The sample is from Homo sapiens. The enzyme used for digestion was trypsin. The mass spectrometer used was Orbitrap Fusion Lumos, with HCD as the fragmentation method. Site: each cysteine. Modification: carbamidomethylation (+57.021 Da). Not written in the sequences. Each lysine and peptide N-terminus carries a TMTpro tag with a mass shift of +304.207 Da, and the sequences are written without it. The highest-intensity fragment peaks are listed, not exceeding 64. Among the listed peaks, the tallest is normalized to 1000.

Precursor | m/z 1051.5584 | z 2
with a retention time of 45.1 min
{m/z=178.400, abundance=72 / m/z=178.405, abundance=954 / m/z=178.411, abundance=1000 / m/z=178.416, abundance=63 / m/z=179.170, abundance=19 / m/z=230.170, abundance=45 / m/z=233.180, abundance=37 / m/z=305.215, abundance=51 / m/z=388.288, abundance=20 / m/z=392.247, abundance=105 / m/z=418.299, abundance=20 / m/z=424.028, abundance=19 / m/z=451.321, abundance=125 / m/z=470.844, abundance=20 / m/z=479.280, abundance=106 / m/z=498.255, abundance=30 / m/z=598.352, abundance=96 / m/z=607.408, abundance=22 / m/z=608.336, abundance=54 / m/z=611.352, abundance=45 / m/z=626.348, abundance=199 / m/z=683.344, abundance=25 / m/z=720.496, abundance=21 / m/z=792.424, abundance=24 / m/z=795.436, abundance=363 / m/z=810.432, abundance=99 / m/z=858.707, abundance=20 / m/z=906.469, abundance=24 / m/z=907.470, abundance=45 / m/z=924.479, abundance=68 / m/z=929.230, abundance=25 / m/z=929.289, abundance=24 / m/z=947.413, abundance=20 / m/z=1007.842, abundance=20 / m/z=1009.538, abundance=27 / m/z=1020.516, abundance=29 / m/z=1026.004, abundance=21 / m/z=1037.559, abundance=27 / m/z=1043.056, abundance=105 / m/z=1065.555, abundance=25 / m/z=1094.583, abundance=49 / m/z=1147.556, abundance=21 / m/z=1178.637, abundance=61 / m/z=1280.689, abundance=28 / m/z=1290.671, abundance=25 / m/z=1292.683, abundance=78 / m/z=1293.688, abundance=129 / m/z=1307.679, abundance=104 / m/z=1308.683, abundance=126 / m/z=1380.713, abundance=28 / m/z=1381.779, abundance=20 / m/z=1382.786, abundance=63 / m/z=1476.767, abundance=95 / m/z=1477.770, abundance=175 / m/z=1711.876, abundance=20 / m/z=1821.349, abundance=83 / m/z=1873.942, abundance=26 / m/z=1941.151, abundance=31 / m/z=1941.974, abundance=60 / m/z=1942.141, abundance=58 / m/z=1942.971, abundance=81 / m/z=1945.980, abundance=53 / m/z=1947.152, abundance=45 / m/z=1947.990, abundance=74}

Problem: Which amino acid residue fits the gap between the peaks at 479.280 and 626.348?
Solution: Gap 147.068: phenylalanine (F), residue mass 147.068.

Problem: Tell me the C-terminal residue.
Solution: Lysine [K].

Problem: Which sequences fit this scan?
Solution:
* SSFPSPTGLEPSCK [99%]

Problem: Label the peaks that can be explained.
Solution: cleaved tag (305.215) | b1 (392.247) | y1 (451.321) | b2 (479.280) | int. PTGLE (498.255) | a3 (598.352) | b3-H2O (608.336) | y2 (611.352) | b3 (626.348) | b5-H2O (792.424) | y4 (795.436) | b5 (810.432) | y5-H2O (906.469) | y5 (924.479) | y6 (1037.559) | b8 (1065.555) | y7 (1094.583) | b9 (1178.637) | y9 (1292.683) | b10 (1307.679) | b10 M+1 (1308.683) | y11 (1476.767)

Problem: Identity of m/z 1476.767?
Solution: The ion y11 gives the peak at m/z 1476.767; it corresponds to the last 11 residues (PSPTGLEPSCK), charge 1+.

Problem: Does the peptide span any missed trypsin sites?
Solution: There are none.